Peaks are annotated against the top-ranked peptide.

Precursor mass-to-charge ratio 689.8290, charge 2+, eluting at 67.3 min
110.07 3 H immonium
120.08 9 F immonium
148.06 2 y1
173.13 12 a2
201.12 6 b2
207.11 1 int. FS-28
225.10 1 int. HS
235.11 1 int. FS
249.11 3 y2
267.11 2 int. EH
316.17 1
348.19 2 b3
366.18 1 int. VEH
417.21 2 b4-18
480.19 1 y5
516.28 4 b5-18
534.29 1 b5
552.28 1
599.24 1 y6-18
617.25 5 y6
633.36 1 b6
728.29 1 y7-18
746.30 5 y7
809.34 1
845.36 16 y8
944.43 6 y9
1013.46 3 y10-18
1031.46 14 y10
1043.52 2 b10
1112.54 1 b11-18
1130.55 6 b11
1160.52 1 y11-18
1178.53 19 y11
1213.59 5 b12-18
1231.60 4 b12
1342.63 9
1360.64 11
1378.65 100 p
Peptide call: SLFSVVEHSGSTE
Match probability: 99%
Runners-up: n/a
Mods: none; Molecular formula: C59H91N15O23; Calculated monoisotopic mass: 1377.6412 Da; Precursor error: +1.6 ppm; Intensity explained: 91%; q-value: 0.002; Protein match: Microtubule cross-linking factor 2 (MTCL2, O94964); Position in protein: 1494-1506; Observed mass: 1377.643 Da; Order not shown by the fragments: S1-L2, S9-G10

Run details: Taxon: Homo sapiens. There was no protease digestion in this experiment. Note that the instrument was Orbitrap Fusion.